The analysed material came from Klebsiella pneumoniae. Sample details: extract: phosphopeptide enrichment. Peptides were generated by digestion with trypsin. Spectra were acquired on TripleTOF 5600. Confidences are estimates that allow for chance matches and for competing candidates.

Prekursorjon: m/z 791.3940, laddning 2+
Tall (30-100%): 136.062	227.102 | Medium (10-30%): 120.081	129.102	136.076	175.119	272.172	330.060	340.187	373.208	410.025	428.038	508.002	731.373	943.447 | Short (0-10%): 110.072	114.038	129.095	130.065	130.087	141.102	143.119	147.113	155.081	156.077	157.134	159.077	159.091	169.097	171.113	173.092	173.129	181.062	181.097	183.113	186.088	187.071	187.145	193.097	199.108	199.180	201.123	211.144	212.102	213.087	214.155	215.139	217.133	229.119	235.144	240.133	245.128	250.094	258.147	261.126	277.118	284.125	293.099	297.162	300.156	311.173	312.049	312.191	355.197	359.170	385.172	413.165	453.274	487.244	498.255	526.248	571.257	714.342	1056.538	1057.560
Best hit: DAPEIIPDPFNPEK (prob. 99%)
Modifications: none; Chemical formula: C72H108N16O24; Theoretical neutral mass: 1580.7722 Da; Precursor mass error: +0.8 ppm; Intensity explained: 33%; Bonds covered: 9 of 13; Protein match: Catalase-peroxidase (katG, A6T9H9); Position in protein: 354-367
Identified fragments: 147.113 [y1+]; 373.208 [y3+]; 487.244 [y4+]; 731.373 [y6+]; 943.447 [y8+]; 1056.538 [y9+]; 187.071 [b2+]; 284.125 [b3+]; 413.165 [b4+]; 526.248 [b5+]; 129.102 [y1-H2O+]; 130.087 [y1-NH3+]; 258.147 [y2-H2O+]; 355.197 [y3-H2O+]; 714.342 [y6-NH3+]; 159.077 [a2+]; 385.172 [a4+]; 498.255 [a5+]; 340.187 [int. PEI]; 359.170 [int. PFN]; 453.274 [int. PEII]; 120.081 [immonium F]